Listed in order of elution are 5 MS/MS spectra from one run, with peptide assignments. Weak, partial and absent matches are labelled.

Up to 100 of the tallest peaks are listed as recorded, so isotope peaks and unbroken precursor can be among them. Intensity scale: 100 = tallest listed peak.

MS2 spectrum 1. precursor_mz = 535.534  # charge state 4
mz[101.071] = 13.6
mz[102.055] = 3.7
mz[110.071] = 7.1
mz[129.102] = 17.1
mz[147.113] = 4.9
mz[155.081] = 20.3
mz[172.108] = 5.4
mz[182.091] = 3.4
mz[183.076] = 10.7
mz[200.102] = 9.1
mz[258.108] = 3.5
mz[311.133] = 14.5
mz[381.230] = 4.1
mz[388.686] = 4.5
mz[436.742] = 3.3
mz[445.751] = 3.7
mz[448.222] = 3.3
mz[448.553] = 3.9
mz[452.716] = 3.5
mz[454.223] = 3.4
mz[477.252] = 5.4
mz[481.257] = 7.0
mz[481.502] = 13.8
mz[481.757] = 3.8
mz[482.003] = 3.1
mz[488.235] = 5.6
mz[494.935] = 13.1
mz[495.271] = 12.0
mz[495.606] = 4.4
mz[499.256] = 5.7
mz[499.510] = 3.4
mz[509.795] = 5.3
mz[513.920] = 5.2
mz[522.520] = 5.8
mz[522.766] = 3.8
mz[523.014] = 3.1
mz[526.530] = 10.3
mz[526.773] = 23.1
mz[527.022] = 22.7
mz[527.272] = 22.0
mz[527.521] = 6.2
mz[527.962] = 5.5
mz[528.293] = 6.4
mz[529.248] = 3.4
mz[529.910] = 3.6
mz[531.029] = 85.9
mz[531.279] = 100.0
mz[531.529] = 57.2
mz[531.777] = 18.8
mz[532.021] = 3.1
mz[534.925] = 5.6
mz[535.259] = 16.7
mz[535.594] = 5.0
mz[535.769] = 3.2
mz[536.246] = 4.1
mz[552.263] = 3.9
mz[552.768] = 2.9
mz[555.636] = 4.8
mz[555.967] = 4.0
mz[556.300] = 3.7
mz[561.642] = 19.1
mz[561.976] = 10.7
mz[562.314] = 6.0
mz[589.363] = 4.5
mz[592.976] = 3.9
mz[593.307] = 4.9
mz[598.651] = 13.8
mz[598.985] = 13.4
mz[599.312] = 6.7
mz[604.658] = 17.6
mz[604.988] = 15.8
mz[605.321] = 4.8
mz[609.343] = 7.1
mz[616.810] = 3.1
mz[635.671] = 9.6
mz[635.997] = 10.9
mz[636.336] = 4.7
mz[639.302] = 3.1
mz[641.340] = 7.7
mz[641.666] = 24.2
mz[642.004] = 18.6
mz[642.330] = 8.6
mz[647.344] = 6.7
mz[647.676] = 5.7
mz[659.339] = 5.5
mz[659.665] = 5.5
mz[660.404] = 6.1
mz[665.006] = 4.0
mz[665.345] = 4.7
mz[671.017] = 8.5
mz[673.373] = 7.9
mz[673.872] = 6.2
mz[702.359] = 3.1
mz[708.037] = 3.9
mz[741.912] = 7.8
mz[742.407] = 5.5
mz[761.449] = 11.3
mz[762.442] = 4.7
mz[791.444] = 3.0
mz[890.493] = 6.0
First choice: QAQETVHQAQKETATK[Methyl]AQK
Confidence in the match: highly likely
Share of listed intensity explained: 64%; Bond coverage: 15 of 18
Ion assignments: y1 147.113; y5 589.363; y6 660.404; y7 761.449; y7 2+ 381.230; y8 890.493; y8 2+ 445.751; y9 2+ 509.795; y11 2+ 609.343; y12 2+ 673.373; y13 2+ 741.912; y13 3+ 494.935; y14 2+ 791.444; y14 3+ 527.962; y15 3+ 561.642; y16 3+ 604.658; y17 3+ 647.344; y18 3+ 671.017; b2 200.102; b16 3+ 598.651; b18 3+ 665.006; y1-H2O 129.102; y8-H2O 2+ 436.742; b2-H2O 182.091; b2-NH3 183.076; b3-NH3 311.133; b6-H2O 639.302; b7-H2O 2+ 388.686; b8-H2O 2+ 452.716; b9-H2O 2+ 488.235; b10-H2O 2+ 552.263; b11-NH3 2+ 616.810; a1 101.071; a2 172.108; parent-H2O 4+ 531.029; parent-NH3 4+ 531.279; int. QE 258.108; E immonium 102.055; H immonium 110.071; y13 3+ isotope 495.271; y13 3+ 2nd isotope 495.606; y14 3+ isotope 528.293; parent-NH3 4+ isotope 531.529; parent-NH3 4+ 2nd isotope 531.777; b10-H2O 2+ isotope 552.768; y15 3+ isotope 561.976; y15 3+ 2nd isotope 562.314; b16 3+ isotope 598.985; y16 3+ isotope 604.988; y16 3+ 2nd isotope 605.321; y17 3+ isotope 647.676; b18 3+ isotope 665.345; y12 2+ isotope 673.872; y13 2+ isotope 742.407

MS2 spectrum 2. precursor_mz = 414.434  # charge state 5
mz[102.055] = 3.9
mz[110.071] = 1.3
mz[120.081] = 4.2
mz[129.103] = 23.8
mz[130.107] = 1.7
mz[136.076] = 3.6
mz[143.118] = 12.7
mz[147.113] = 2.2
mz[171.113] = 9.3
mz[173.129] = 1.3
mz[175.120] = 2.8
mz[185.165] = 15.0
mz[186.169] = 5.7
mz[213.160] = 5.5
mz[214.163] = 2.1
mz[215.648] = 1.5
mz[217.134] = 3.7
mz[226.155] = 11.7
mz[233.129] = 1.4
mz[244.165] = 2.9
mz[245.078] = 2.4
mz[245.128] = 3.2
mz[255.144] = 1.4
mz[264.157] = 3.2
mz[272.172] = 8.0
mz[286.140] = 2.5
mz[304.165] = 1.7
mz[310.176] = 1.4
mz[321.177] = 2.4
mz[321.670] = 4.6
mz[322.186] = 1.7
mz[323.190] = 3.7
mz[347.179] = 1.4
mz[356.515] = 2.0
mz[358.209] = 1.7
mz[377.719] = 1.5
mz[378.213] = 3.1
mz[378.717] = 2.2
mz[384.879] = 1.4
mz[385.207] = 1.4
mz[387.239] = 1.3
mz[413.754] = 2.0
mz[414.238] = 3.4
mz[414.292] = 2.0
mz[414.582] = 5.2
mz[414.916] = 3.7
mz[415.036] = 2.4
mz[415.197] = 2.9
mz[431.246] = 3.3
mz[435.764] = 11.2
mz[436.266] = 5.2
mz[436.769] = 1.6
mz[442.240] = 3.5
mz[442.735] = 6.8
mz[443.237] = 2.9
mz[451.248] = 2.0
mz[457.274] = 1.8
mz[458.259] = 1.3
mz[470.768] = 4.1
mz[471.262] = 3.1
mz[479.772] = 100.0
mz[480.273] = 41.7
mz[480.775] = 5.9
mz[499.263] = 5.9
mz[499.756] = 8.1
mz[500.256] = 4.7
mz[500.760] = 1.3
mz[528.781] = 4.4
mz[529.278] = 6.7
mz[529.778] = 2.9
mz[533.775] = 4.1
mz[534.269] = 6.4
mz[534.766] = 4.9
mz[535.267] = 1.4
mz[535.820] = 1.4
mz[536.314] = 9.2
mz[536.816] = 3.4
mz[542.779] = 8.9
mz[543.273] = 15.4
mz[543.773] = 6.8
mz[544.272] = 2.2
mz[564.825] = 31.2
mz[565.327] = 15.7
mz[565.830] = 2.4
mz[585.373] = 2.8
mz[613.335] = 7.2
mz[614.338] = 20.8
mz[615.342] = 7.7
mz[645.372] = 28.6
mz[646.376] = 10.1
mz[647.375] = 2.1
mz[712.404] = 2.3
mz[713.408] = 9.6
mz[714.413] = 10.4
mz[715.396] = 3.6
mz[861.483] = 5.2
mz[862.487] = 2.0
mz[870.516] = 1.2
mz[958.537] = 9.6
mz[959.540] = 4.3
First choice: RVRN[Deamidated]DLENSLPKPYLPR
Confidence in the match: highly likely
Share of listed intensity explained: 25%; Bond coverage: 11 of 16
Ion assignments: y1 175.120; y2 272.172; y5 645.372; y5 2+ 323.190; y6 2+ 387.239; y7 870.516; y7 2+ 435.764; y9 2+ 535.820; b4 2+ 264.157; b5 2+ 321.670; b6 2+ 378.213; b7 2+ 442.735; b8 2+ 499.756; b9 2+ 543.273; y2-NH3 255.144; b2-NH3 2+ 120.081; b9-H2O 2+ 534.269; int. PYLP 471.262; E immonium 102.055; Y immonium 136.076; b6 2+ isotope 378.717; y7 2+ isotope 436.266; y7 2+ 2nd isotope 436.769; b7 2+ isotope 443.237; b8 2+ isotope 500.256; b8 2+ 2nd isotope 500.760; b9-H2O 2+ isotope 534.766; b9-H2O 2+ 2nd isotope 535.267; b9 2+ isotope 543.773; b9 2+ 2nd isotope 544.272; y5 isotope 646.376; y5 2nd isotope 647.375

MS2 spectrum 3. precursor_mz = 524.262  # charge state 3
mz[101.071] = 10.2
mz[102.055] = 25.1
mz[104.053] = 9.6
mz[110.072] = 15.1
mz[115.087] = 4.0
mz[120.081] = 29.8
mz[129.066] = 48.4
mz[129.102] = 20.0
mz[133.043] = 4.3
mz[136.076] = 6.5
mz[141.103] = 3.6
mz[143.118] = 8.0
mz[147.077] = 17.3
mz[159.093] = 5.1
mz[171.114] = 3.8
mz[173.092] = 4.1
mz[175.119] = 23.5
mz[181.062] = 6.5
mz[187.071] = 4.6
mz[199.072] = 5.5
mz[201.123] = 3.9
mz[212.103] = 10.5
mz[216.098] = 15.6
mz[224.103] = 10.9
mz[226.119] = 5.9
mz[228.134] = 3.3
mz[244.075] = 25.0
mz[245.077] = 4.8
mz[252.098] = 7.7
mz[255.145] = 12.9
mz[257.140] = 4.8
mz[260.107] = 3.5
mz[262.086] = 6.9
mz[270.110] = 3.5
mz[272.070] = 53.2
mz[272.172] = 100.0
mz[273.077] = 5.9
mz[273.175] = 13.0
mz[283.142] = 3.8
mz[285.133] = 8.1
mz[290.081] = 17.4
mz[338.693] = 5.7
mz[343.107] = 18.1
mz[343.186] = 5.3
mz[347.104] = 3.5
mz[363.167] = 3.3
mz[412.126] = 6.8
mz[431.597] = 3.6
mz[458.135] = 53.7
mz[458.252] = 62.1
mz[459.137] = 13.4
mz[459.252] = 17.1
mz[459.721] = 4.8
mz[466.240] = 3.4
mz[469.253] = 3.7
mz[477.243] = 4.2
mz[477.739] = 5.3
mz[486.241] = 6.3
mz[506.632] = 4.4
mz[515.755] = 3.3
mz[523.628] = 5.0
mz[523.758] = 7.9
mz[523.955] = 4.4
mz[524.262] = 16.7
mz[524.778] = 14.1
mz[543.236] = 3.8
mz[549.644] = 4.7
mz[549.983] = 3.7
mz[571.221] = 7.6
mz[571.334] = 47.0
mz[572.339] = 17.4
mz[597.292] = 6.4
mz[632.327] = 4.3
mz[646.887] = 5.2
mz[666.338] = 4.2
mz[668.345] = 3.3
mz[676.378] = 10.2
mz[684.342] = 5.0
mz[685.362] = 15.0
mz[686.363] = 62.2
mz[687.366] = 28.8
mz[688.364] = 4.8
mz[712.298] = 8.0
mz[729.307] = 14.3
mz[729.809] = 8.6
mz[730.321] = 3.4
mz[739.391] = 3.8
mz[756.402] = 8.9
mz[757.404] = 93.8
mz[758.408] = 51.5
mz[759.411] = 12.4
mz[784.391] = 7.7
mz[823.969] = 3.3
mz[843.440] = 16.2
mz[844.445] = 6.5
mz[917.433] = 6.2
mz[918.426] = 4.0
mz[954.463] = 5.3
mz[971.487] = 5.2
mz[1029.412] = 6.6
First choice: unassigned

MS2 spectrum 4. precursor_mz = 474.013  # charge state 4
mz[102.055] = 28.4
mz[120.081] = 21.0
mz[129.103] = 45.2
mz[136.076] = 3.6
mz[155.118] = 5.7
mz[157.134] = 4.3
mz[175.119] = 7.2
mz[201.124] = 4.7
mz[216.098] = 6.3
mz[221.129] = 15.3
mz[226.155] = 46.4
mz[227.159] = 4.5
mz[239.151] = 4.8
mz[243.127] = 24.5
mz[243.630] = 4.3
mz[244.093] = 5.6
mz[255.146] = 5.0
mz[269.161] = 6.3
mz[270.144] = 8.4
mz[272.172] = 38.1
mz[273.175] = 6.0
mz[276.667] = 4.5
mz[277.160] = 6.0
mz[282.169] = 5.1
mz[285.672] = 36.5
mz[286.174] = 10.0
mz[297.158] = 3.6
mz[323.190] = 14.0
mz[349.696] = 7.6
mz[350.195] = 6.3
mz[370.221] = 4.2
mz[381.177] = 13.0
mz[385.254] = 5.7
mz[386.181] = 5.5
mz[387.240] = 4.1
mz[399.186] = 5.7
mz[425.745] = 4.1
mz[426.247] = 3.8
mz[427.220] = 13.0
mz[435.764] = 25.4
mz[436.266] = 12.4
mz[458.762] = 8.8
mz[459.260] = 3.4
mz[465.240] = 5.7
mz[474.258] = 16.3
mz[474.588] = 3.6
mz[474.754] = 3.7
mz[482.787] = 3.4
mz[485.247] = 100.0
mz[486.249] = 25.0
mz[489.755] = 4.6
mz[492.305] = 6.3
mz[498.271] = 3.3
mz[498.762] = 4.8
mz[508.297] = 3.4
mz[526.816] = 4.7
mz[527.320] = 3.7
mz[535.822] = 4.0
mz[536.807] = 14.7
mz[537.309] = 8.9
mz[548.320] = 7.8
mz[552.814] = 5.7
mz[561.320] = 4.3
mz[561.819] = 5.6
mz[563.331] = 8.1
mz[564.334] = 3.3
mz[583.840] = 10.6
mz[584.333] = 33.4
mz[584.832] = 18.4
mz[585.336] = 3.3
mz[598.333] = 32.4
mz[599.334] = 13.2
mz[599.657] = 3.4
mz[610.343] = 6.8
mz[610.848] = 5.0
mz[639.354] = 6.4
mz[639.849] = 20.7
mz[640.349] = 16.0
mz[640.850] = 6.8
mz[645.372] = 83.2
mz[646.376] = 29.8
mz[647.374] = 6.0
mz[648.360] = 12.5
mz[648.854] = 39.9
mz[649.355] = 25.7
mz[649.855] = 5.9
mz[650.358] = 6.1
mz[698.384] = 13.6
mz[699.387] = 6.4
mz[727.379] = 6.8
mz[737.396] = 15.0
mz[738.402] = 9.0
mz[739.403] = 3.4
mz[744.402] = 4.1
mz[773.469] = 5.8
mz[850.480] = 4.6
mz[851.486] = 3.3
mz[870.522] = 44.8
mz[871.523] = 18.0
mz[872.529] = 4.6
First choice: VRNDLENS[Dehydrated]LPKPYLPR
Confidence in the match: highly likely
Share of listed intensity explained: 59%; Bond coverage: 13 of 15
Ion assignments: y1 175.119; y2 272.172; y3 385.254; y4 548.320; y5 645.372; y5 2+ 323.190; y6 773.469; y6 2+ 387.240; y7 870.522; y7 2+ 435.764; y8 2+ 492.305; y9 2+ 526.816; y10 2+ 583.840; y11 2+ 648.360; b3 370.221; b4 485.247; b4 2+ 243.127; b5 598.333; b6 727.379; y2-NH3 255.146; y11-H2O 2+ 639.354; y11-NH3 2+ 639.849; b2-NH3 239.151; b2-NH3 2+ 120.081; int. EN-CO 216.098; int. PK 226.155; int. EN 244.093; int. NS[Dehydrated]L 297.158; int. RND 386.181; E immonium 102.055; Y immonium 136.076; int. PK isotope 227.159; b4 2+ isotope 243.630; y2 isotope 273.175; y7 2+ isotope 436.266; b4 isotope 486.249; y9 2+ isotope 527.320; b5 isotope 599.334; y11-NH3 2+ isotope 640.349; y11-NH3 2+ 2nd isotope 640.850; y5 isotope 646.376; y5 2nd isotope 647.374; y7 isotope 871.523; y7 2nd isotope 872.529

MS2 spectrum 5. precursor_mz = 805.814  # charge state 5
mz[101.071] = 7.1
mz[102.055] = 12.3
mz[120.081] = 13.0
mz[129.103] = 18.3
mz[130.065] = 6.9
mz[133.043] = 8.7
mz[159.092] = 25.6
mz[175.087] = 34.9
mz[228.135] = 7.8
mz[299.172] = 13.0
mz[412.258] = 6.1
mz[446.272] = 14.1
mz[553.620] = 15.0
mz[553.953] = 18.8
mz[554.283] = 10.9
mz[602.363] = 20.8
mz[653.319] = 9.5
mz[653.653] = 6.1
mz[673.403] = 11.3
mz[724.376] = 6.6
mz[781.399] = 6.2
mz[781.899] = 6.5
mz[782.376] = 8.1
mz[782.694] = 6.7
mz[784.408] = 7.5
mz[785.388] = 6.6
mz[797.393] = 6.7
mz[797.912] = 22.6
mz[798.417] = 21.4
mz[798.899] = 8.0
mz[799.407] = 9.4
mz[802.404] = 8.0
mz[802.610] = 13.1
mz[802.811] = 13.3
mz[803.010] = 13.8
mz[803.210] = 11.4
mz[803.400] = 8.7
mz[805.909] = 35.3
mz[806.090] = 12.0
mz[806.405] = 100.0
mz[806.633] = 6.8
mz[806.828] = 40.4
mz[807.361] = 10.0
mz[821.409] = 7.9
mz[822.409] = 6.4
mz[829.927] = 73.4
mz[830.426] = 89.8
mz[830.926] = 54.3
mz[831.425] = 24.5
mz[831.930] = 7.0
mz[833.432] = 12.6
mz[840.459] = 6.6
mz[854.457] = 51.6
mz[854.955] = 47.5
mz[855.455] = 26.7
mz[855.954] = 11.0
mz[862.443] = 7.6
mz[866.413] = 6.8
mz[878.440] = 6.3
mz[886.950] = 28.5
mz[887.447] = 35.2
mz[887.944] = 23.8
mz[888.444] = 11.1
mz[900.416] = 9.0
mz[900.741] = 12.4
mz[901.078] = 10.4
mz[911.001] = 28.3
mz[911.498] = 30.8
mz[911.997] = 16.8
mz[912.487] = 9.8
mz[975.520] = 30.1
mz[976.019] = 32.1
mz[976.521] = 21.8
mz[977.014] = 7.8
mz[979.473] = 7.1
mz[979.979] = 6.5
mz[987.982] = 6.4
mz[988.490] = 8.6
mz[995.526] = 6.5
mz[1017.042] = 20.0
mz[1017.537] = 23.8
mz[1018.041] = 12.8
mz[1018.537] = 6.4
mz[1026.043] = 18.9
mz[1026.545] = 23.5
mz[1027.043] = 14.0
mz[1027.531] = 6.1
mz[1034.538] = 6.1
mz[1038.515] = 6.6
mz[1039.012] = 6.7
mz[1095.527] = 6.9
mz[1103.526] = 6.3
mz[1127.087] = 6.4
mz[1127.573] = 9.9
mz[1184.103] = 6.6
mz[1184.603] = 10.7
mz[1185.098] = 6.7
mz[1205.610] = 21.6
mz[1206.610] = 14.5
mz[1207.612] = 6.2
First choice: LNALKPDNRIES[Dehydrated]EGGFIETWNPNNKPFQC[Carbamidomethyl]AGVALSR
Confidence in the match: less likely
Runners-up: LNALKPD[Dehydrated]NRIESEGGFIETWNPNNKPFQC[Carbamidomethyl]AGVALSR (less likely); LNALKPDNRIESE[Dehydrated]GGFIETWNPNNKPFQC[Carbamidomethyl]AGVALSR (less likely); LNALKPDNRIE[Dehydrated]SEGGFIETWNPNNKPFQC[Carbamidomethyl]AGVALSR (less likely)
Ion assignments for the first candidate: y4 446.272; y6 602.363; y7 673.403; y8 833.432; y11 1205.610; y13 2+ 724.376; y14 2+ 781.399; y15 2+ 829.927; y15 3+ 553.620; y16 2+ 886.950; b2 228.135; b3 299.172; b4 412.258; b16 2+ 862.443; b21 2+ 1184.103; y15-NH3 2+ 821.409; y16-NH3 2+ 878.440; parent-NH3 5+ 802.404; Q immonium 101.071; E immonium 102.055; F immonium 120.081; C(cam) immonium 133.043; W immonium 159.092; y15 3+ isotope 553.953; y15 3+ 2nd isotope 554.283; y14 2+ isotope 781.899; parent-NH3 5+ isotope 802.610; parent-NH3 5+ 2nd isotope 802.811; parent-NH3 5+ 3rd isotope 803.010; y15 2+ isotope 830.426; y15 2+ 2nd isotope 830.926; y15 2+ 3rd isotope 831.425; y16 2+ isotope 887.447; y16 2+ 2nd isotope 887.944; y16 2+ 3rd isotope 888.444; b21 2+ isotope 1184.603; b21 2+ 2nd isotope 1185.098; y11 isotope 1206.610; y11 2nd isotope 1207.612

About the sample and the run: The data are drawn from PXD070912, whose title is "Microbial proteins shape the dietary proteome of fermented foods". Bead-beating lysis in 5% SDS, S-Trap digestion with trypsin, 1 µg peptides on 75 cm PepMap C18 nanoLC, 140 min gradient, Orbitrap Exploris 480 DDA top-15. The sample: material: tempeh; extract: SDS lysate, S-Trap tryptic peptides. Cleavage enzyme: trypsin. MS2 spectra: HCD, acquired on Orbitrap Exploris 480.